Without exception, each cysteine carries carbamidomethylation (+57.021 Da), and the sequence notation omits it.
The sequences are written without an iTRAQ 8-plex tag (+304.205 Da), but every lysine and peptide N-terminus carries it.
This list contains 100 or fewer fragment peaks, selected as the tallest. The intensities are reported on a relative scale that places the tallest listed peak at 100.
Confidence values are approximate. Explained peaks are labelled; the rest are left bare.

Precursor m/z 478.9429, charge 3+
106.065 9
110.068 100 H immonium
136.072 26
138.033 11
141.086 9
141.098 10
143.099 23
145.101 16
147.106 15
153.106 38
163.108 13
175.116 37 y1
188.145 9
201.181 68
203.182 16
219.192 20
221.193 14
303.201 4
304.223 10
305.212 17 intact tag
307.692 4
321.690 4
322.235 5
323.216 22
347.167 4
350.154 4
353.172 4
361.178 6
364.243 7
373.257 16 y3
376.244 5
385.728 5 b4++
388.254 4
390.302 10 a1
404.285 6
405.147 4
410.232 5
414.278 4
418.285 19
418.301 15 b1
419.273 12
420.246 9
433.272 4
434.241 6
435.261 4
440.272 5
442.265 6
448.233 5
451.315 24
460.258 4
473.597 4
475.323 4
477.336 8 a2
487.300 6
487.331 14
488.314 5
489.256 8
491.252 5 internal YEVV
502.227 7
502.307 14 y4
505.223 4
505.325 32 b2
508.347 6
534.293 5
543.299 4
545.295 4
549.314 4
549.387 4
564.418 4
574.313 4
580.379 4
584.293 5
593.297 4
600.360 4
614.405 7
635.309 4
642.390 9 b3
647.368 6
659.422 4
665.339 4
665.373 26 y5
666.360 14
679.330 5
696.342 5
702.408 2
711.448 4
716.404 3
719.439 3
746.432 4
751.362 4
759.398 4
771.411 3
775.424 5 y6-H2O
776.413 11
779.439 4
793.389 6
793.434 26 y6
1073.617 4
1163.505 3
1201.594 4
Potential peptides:
- ISHQYEVVR, almost certain
Elemental formula: C57[13C]7H103N18[15N]O18
Observed mass: 1433.807 Da
Stretches of unproven order: none

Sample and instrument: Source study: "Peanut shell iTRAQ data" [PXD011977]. Sample: Arachis hypogaea. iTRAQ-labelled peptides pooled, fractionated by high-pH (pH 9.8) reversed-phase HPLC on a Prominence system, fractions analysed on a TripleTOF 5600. enzyme=trypsin. The experiment used TripleTOF 5600 as its mass spectrometer.